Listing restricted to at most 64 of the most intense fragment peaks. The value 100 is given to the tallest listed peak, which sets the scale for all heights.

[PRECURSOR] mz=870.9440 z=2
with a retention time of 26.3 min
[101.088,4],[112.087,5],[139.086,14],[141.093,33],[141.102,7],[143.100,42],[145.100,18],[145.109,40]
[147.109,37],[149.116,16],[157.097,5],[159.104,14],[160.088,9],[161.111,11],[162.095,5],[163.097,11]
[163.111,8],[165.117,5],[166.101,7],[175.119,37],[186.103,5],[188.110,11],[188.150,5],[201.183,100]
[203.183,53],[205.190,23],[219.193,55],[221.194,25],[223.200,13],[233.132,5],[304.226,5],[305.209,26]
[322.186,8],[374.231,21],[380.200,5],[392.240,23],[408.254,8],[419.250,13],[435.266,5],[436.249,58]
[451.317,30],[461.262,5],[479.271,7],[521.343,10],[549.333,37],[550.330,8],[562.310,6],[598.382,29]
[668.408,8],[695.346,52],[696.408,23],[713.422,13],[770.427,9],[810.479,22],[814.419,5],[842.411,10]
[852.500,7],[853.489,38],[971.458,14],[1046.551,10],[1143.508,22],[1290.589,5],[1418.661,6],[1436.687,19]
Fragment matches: 451.317 (y1 +K[iTRAQ8plex]), 598.382 (y2 +F), 713.422 (y3 +D), 770.427 (y4 +G), 1046.551 (y6 +FE), 392.240 (b1 +[iTRAQ8plex]-S), 479.271 (b2 +S), 695.346 (b4 +TD), 842.411 (b5 +F), 971.458 (b6 +E), 1143.508 (b8 +GD), 1290.589 (b9 +F), 461.262 (b2-H2O), 562.310 (b3-H2O), 814.419 (a5), 305.209 (intact tag)
Best candidate: [iTRAQ8plex]-SSTDFEGDFK[iTRAQ8plex]
Confidence: very strong, 99%
Next best: none
Modified residues: an iTRAQ 8-plex tag on the N-terminus and an iTRAQ 8-plex tag on K10 | Elemental formula: C63[13C]14H117N17[15N]2O26 | Monoisotopic mass: 1739.8828 Da | Protein match: Photosystem II extrinsic protein O (psbO, B0JTE4) | Precursor neutral mass: 1739.873 Da | Termini: one end was not made by the enzyme | Stretches of unproven order: T3-D4

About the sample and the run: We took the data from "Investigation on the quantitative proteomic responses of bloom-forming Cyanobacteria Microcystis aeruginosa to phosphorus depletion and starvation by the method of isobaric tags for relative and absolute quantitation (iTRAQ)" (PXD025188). Species: Microcystis aeruginosa. Sample conditions: strain: FACHB-905; material: cells; medium: BG-11 with varied phosphorus; time: 7 days; mixed conditions: phosphorus 5.4 mg/L (2 replicates), 0.054 mg/L (3 replicates), 0 mg/L (3 replicates); fraction: SCX fraction 8. The peptides result from digestion with trypsin. The instrument in this experiment was Q Exactive HF; ions were fragmented by HCD.